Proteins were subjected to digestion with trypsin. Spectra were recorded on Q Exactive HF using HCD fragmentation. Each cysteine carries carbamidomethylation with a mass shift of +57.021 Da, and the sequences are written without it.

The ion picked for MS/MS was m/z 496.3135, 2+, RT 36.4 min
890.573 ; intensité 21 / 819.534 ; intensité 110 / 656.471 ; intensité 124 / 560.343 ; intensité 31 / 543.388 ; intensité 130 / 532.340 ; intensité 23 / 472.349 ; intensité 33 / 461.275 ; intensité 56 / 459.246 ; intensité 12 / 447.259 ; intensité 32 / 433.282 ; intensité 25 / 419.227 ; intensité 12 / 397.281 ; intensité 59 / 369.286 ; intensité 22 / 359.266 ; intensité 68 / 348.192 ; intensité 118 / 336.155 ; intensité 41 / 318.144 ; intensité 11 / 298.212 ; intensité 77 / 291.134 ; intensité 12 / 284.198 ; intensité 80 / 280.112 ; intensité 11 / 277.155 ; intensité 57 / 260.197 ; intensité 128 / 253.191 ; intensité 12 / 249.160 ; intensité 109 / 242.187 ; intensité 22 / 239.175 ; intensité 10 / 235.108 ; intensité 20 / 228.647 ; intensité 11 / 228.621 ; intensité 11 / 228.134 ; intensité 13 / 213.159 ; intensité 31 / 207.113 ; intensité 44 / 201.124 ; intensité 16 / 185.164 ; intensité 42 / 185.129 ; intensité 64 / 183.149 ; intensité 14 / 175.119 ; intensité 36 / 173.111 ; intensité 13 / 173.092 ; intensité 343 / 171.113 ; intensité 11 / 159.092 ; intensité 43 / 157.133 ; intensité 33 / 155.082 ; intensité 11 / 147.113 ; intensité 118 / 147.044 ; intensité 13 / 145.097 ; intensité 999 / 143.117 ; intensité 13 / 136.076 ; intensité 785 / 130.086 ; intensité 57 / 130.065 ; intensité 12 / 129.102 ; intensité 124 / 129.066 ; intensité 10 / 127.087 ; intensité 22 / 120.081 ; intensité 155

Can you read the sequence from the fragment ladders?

A neutral mass of 990.612 Da follows from the precursor at m/z 496.3135 with charge 2+.

The y ions, taken from the C-terminus, build up from water plus a proton (19.018):
y1 147.113: +128.095 = K
y2 260.197: +113.084 = L/I
y3 359.266: +99.069 = V
y4 472.349: +113.083 = L/I
y5 543.388: +71.039 = A
y6 656.471: +113.083 = L/I
y7 819.534: +163.063 = Y
y8 890.573: +71.039 = A
MH+ minus the last y ion: 101.05 = T

Take a proton (1.007) as the start and read the b series from the N-terminus:
b2 173.092: +172.085 = a gap (could be A + T, in either order)
b3 336.155: +163.063 = Y

The peptide in the match is TAYLALVLK, at 990.611 Da by calculation. The ladders do not distinguish L from I.

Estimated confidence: 0.99
What each peak is:
145.10: a2
136.08: imm Y
173.09: b2
543.39: y5
260.20: y2
129.10: y1-H2O
656.47: y6
147.11: y1
348.19: AYL internal
819.53: y7
249.16: YL-CO internal
284.20: ALV internal
298.21: LAL internal
359.27: y3
185.13: LA internal
397.28: LALV internal
130.09: y1-NH3
277.16: YL internal
461.28: YLAL internal
207.11: AY-CO internal
185.16: LV-CO internal
336.16: b3
157.13: LA-CO internal
472.35: y4
213.16: LV internal
242.19: y2-H2O
890.57: y8
235.11: AY internal
419.23: AYLA internal
155.08: b2-H2O
318.14: b3-H2O